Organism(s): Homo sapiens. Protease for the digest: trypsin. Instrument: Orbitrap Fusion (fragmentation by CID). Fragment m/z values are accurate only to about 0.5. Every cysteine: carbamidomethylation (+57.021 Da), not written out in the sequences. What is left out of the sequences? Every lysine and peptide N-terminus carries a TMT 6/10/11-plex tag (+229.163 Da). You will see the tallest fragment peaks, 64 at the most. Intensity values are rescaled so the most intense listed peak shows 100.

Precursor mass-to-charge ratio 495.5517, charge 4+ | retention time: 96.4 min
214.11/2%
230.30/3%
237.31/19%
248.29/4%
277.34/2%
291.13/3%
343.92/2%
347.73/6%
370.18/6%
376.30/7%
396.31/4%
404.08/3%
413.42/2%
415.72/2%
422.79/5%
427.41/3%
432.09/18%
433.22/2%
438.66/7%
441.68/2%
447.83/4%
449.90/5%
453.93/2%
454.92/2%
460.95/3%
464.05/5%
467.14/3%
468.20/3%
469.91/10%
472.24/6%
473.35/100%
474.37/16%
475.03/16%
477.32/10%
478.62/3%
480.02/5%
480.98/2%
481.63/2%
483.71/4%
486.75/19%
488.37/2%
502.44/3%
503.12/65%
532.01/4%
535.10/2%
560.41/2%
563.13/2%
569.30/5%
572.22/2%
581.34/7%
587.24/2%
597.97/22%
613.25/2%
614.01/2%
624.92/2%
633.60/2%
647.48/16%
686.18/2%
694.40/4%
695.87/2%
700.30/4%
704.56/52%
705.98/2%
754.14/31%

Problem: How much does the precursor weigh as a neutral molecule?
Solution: 1978.178 Da, which is the difference m/z − 1.00728 multiplied by 4.

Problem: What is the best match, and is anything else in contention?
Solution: HTIIISWGGVNVPK (99%)

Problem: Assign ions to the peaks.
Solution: {"473.35": "y2", "704.56": "b11(2+)", "754.14": "b12(2+)", "597.97": "b9(2+)", "237.31": "y2(2+)", "647.48": "b10(2+)", "474.37": "y2+i", "376.30": "y1", "581.34": "b3", "694.40": "b4"}

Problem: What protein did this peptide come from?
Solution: Filamin-C (FLNC, Q14315), residues 738 to 751.

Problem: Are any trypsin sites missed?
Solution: None present.

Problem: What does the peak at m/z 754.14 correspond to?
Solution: Peak m/z 754.14 -> b12(2+): the first 12 residues (HTIIISWGGVNV), charge 2+.